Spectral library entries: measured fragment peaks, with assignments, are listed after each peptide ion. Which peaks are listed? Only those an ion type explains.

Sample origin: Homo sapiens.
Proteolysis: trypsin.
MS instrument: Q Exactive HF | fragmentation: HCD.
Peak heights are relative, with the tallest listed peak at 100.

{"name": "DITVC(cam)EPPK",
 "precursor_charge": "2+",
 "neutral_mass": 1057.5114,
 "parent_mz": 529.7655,
 "data": {"129.10": [24, "y_1-H2O"], "130.09": [11, "y_1-NH3"], "133.04": [4, "imm(C(cam))"], "147.11": [14, "y_1"], "201.12": [100, "a_2"], "226.15": [3, "y_2-H2O"], "229.12": [15, "b_2"], "244.17": [10, "y_2"], "290.08": [4, "int. C(cam)E"], "312.16": [10, "b_3-H2O"], "323.21": [5, "y_3-H2O"], "330.17": [5, "b_3"], "341.22": [60, "y_3"], "361.15": [3, "int. TVC(cam)"], "387.13": [3, "int. C(cam)EP"], "452.25": [3, "y_4-H2O"], "470.26": [3, "y_4"], "630.29": [23, "y_5"], "729.36": [12, "y_6"], "830.41": [38, "y_7"]}}
Certainty: fairly confident
Lower-ranked matches: DLTVC(cam)EPPK [doubtful]

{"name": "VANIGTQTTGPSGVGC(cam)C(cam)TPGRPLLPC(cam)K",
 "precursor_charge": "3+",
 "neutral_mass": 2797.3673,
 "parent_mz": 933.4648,
 "data": {"129.10": [6, "y_1-H2O"], "143.12": [9, "a_2"], "147.11": [6, "y_1"], "171.11": [27, "b_2"], "186.09": [9, "int. AN"], "200.14": [27, "int. NI-CO"], "228.13": [13, "int. NI"], "230.11": [6, "int. TQ"], "258.09": [16, "int. PC(cam)"], "285.16": [100, "b_3"], "307.14": [10, "y_2"], "370.24": [27, "a_4"], "398.24": [12, "b_4"], "404.20": [99, "y_3"], "455.26": [6, "b_5"], "517.28": [11, "y_4"], "519.30": [7, "y_9(2+)"], "538.30": [5, "b_6-H2O"], "539.28": [7, "b_6-NH3"], "667.34": [6, "b_7-NH3"], "727.42": [14, "y_6"], "758.36": [13, "y_13(2+)"], "836.41": [11, "y_15(2+)"], "928.45": [30, "y_17(2+)"], "956.96": [45, "y_18(2+)"], "957.46": [57, "y_18(2+) 13C"], "1007.49": [30, "y_19(2+)"], "1037.59": [32, "y_9"], "1058.01": [27, "y_20(2+)"], "1058.51": [39, "y_20(2+) 13C"], "1113.53": [16, "y_21-NH3(2+)"], "1122.04": [10, "y_21(2+)"], "1138.64": [7, "y_10"], "1172.56": [12, "y_22(2+)"], "1192.07": [10, "y_23-H2O(2+)"], "1192.57": [18, "y_23-NH3(2+)"], "1201.07": [43, "y_23(2+)"], "1257.62": [5, "y_24(2+)"], "1298.67": [7, "y_11"], "1458.70": [4, "y_12"], "1515.72": [23, "y_13"]}}
Certainty: confident

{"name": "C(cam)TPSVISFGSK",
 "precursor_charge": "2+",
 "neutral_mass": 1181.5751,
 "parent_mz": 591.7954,
 "data": {"120.08": [22, "imm(F)"], "129.10": [27, "y_1-H2O"], "130.09": [16, "y_1-NH3"], "133.04": [11, "a_1"], "147.11": [23, "y_1"], "157.10": [9, "int. PS-CO"], "167.08": [6, "int. PS-H2O"], "183.11": [6, "int. IS-H2O"], "185.09": [13, "int. PS"], "201.12": [8, "int. IS"], "234.09": [74, "a_2"], "262.09": [32, "b_2"], "266.15": [15, "int. PSV-H2O"], "284.16": [17, "int. PSV"], "291.17": [10, "y_3"], "438.23": [14, "y_4"], "461.26": [33, "y_9(2+)"], "525.27": [35, "y_5"], "638.35": [32, "y_6"], "737.42": [20, "y_7"], "824.45": [31, "y_8"], "903.49": [8, "y_9-H2O"], "921.50": [100, "y_9"]}}
Certainty: confident

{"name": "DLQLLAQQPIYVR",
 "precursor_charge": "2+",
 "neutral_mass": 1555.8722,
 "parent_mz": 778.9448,
 "data": {"136.08": [13, "imm(Y)"], "175.12": [25, "y_1"], "199.18": [13, "int. LL-CO"], "201.12": [42, "a_2"], "214.16": [7, "int. LQ-CO"], "227.18": [8, "int. LL"], "229.12": [34, "b_2"], "242.15": [18, "int. LQ"], "274.19": [9, "y_2"], "339.17": [5, "b_3-H2O"], "355.23": [8, "int. LQL"], "357.18": [80, "b_3"], "437.25": [12, "y_3"], "470.26": [44, "b_4"], "583.35": [11, "b_5"], "647.39": [51, "y_5"], "654.38": [6, "b_6"], "758.42": [7, "y_6-NH3"], "775.45": [28, "y_6"], "886.48": [8, "y_7-NH3"], "903.50": [47, "y_7"], "957.51": [5, "y_8-NH3"], "974.54": [100, "y_8"], "1087.62": [61, "y_9"], "1200.71": [29, "y_10"]}}
Certainty: confident

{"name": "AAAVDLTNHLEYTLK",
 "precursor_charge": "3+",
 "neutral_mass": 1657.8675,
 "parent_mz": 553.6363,
 "data": {"129.10": [91, "y_1-H2O"], "130.09": [35, "y_1-NH3"], "136.08": [100, "imm(Y)"], "143.08": [77, "b_2"], "147.11": [57, "y_1"], "214.12": [31, "b_3"], "260.20": [20, "y_2"], "286.14": [22, "int. AVD"], "559.80": [17, "y_9(2+)"], "653.35": [12, "y_5"], "673.85": [33, "y_11(2+)"], "723.38": [18, "y_12(2+)"], "758.90": [18, "y_13(2+)"], "1017.54": [14, "y_8"], "1118.57": [20, "y_9"]}}
Certainty: fairly confident

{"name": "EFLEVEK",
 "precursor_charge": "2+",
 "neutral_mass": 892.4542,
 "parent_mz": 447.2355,
 "data": {"120.08": [100, "imm(F)"], "129.10": [34, "y_1-H2O"], "130.09": [24, "y_1-NH3"], "147.11": [60, "y_1"], "249.12": [35, "a_2"], "258.14": [45, "y_2-H2O"], "259.11": [14, "b_2-H2O"], "276.16": [45, "y_2"], "372.19": [13, "b_3-H2O"], "375.22": [60, "y_3"], "486.26": [43, "y_4-H2O"], "504.27": [64, "y_4"], "617.35": [57, "y_5"]}}
Certainty: confident